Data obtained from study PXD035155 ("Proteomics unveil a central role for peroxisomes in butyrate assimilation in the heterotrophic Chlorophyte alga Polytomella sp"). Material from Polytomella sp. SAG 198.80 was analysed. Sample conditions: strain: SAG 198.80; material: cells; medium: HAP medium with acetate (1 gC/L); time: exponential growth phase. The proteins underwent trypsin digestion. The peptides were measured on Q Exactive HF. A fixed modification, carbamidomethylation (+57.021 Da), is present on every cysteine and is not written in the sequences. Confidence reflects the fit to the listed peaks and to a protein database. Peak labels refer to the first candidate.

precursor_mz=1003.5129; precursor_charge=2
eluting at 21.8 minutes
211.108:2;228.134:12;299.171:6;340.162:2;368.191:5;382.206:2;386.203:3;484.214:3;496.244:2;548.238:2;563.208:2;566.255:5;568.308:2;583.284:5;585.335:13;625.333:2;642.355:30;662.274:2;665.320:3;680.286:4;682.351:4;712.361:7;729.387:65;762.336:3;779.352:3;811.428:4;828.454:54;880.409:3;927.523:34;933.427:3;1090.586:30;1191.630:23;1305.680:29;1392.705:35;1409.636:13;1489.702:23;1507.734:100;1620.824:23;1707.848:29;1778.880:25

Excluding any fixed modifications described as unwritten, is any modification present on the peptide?
Yes. To be listed: deamidation on N6.

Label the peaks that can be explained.
b2-NH3 = 211.108; b2 = 228.134; b3 = 299.171; internal PNQ = 340.162; b4-H2O = 368.191; b4 = 386.203; y5-NH3 = 568.308; y5 = 585.335; y6-NH3 = 625.333; y6 = 642.355; y7-NH3 = 712.361; y7 = 729.387; y8-NH3 = 811.428; y8 = 828.454; y9 = 927.523; y10 = 1090.586; y11 = 1191.630; y12 = 1305.680; y13 = 1392.705; y14 = 1507.734; y15 = 1620.824; y16 = 1707.848; y17 = 1778.880

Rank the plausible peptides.
VQASLN(deam)SNTYVVSGPNQVK
Estimated confidence: 98%